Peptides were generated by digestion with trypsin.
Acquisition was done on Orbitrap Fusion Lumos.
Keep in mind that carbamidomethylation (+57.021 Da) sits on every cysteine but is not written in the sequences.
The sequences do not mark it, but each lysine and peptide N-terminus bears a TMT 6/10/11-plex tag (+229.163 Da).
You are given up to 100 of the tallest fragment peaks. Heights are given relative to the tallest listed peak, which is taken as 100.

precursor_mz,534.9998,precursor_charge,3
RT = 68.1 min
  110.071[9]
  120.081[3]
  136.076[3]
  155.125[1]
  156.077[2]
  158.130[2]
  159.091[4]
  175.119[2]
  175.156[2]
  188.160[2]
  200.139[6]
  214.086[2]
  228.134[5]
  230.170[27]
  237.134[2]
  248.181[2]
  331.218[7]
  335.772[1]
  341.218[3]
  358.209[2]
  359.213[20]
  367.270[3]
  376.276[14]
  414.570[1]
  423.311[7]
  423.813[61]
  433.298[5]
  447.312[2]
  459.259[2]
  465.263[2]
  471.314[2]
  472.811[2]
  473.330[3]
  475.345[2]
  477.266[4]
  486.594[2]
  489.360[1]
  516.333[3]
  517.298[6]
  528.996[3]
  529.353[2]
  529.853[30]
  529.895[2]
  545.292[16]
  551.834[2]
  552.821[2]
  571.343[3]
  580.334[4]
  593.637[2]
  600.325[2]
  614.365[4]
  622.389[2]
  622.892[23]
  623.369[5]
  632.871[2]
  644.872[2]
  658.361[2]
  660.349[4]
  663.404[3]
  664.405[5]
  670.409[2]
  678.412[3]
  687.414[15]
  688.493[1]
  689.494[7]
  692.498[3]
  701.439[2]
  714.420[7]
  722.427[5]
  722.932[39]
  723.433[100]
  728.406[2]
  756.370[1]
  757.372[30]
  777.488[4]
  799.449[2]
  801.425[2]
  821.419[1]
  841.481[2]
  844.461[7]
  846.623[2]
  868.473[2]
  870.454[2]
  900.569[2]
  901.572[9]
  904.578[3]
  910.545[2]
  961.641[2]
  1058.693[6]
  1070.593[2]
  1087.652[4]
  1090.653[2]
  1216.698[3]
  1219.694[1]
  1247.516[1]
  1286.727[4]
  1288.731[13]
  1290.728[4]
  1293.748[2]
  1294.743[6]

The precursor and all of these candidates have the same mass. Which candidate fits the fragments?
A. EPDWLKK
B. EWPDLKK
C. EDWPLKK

B; EWPDLKK.

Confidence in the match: firm, 99%
Peaks accounted for: 159.091 W immonium | 230.170 whole tag | 331.218 a1 | 359.213 b1 | 367.270 y2(2+) | 376.276 y1 | 423.813 y3(2+) | 472.811 y4-17(2+) | 517.298 a2 | 528.996 precursor-18(3+) | 529.853 y5(2+) | 545.292 b2 | 614.365 b6(2+) | 622.892 y6(2+) | 757.372 b4 | 846.623 y3 | 870.454 b5 | 961.641 y4 | 1058.693 y5